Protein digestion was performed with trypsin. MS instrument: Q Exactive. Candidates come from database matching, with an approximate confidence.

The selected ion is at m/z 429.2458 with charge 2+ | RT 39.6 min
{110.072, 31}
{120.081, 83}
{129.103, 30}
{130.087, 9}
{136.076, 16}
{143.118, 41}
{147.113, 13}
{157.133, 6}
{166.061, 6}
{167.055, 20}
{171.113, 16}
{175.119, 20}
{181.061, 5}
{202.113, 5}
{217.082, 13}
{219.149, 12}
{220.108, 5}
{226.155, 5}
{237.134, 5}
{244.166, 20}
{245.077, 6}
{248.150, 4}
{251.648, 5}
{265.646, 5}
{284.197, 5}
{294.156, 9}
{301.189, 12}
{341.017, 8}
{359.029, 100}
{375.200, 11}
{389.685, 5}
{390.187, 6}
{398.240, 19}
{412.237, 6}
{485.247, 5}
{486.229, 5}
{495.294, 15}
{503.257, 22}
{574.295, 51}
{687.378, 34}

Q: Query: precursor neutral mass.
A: From (m/z − 1.00728) × 2 we get 856.477 Da.

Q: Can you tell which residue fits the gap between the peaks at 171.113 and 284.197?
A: The spacing comes out at 113.084. That corresponds to leucine or isoleucine (L/I), residue mass 113.084.

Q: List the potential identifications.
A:
- GLLAQAER, probability 0.99

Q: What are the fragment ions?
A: 574.295 [y5] | 143.118 [a2] | 687.378 [y6] | 503.257 [y4] | 175.119 [y1] | 171.113 [b2] | 375.200 [y3] | 284.197 [b3] | 486.229 [y4-NH3] | 485.247 [y4-H2O]

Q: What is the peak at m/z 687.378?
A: m/z 687.378 corresponds to y6, i.e. the last 6 residues (LAQAER), charge 1+.

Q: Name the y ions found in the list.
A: y1, y3, y4, y5 and y6.